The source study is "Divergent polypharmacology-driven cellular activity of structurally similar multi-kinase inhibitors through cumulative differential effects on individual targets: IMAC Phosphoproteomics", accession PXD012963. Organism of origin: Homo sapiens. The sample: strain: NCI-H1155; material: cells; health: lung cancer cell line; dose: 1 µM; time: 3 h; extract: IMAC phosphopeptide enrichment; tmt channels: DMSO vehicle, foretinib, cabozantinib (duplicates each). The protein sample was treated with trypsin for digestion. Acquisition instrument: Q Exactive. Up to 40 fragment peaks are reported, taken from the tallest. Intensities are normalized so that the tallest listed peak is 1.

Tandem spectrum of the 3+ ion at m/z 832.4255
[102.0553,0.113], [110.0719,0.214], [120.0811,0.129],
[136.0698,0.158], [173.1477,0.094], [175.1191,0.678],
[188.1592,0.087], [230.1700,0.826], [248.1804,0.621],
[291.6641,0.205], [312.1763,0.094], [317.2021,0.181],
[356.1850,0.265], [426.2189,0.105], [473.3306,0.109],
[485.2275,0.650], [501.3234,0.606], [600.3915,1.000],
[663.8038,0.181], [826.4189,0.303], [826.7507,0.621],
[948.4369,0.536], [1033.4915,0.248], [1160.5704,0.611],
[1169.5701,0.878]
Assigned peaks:
- 600.39: b4
- 230.17: whole tag
- 175.12: y1
- 485.23: y7++
- 826.75: precursor-NH3+++
- 501.32: b3
- 948.44: y15++
- 826.42: precursor-H2O+++
- 356.19: y5++
- 1033.49: y17++
- 110.07: imm(H)
- 291.66: y4++
- 317.20: b1
- 663.80: y10++
- 102.06: imm(E)
- 473.33: a3
- 426.22: y3
- 312.18: y2
Likeliest peptide: (tmt)-SLAVPTIEELEDEEERNHR (99%)
Modified residues: a TMT 6/10/11-plex tag on the N-terminus
Molecular formula: C102[13C]4H172N29[15N]O39
Theoretical neutral mass: 2494.2502 Da
Precursor mass error: +1.8 ppm
Matched intensity: 73%
Bond coverage: 11 of 18
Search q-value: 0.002
Observed mass: 2494.255 Da
Order taken from the database: P5-E9, L10-D12